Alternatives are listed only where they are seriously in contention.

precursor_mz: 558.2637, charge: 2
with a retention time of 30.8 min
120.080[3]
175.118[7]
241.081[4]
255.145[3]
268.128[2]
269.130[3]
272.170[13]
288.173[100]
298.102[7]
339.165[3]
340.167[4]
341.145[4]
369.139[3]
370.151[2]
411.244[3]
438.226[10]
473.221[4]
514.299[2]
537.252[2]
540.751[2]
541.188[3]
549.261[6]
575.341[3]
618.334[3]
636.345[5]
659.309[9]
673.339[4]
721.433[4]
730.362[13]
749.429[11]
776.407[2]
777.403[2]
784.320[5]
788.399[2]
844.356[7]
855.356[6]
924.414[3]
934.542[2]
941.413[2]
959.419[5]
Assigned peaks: 175.118 y1, 272.170 y2, 575.341 y4, 438.226 y8²⁺, 241.081 b2, 298.102 b3, 369.139 b4, 541.188 b6, 844.356 b8, 941.413 b9, 255.145 y2-NH3, 411.244 y3-NH3, 673.339 y5-NH3, 730.362 y6-NH3, 341.145 a4, 549.261 precursor-H2O²⁺, 120.080 F immonium
Sequence: [-18.0106]-EEGAGDFRPR
Probability: 0.75

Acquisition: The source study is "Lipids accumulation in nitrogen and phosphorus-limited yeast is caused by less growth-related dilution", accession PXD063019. The study covers Yarrowia lipolytica and Rhodotorula toruloides. Conditions of this sample: strain: IFO0880; material: cells; method: label-free data-dependent acquisition, Orbitrap Fusion Lumos. Digestion enzyme: trypsin. Fragmentation | HCD.